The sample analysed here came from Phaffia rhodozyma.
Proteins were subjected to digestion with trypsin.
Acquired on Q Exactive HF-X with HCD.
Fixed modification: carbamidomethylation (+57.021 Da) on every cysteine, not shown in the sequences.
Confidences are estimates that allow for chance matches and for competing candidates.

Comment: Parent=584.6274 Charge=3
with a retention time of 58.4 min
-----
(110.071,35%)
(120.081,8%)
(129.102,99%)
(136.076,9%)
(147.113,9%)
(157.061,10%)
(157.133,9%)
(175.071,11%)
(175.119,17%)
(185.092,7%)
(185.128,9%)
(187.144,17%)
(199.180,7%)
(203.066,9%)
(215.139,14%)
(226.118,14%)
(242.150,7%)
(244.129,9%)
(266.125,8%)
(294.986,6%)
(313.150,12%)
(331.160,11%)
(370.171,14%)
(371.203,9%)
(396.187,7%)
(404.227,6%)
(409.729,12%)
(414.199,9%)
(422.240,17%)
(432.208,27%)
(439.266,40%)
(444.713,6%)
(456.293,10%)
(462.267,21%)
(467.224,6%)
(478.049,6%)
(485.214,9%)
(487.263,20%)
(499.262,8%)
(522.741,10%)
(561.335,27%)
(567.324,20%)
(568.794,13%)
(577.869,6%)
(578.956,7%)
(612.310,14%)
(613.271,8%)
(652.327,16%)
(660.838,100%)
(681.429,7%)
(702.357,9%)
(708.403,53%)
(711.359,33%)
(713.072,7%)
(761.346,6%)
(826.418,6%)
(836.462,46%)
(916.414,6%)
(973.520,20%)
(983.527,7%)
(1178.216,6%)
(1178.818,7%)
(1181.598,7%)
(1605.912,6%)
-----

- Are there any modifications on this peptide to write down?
  No, none.

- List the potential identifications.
  SDKTPSYHQFVSSLR
Match confidence: 0.99
Not ruled out: none close

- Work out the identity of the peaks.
  175.12 = y1; 462.27 = y4; 561.34 = y5; 708.40 = y6; 836.46 = y7; 973.52 = y8; 487.26 = y8++; 568.79 = y9++; 612.31 = y10++; 660.84 = y11++; 711.36 = y12++; 203.07 = b2; 331.16 = b3; 432.21 = b4; 916.41 = b8; 522.74 = b9++; 409.73 = y7-H2O++; 652.33 = y11-NH3++; 702.36 = y12-H2O++; 313.15 = b3-H2O; 414.20 = b4-H2O; 761.35 = b7-H2O; 175.07 = a2; 578.96 = parent-NH3+++; 185.09 = int PS; 244.13 = int DK; 266.13 = int HQ; 485.21 = int PSYH; 613.27 = int PSYHQ; 110.07 = imm(H); 120.08 = imm(F); 136.08 = imm(Y)

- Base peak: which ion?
  The ion y11++ gives the peak at m/z 660.838; it corresponds to the last 11 residues (PSYHQFVSSLR), charge 2+.

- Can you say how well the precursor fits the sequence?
  Calc. m/z 584.6286, error -2.0 ppm.

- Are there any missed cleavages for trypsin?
  1 (after K3).

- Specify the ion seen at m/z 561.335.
  The signal at m/z 561.335 corresponds to y5, namely the last 5 residues (VSSLR), charge 1+.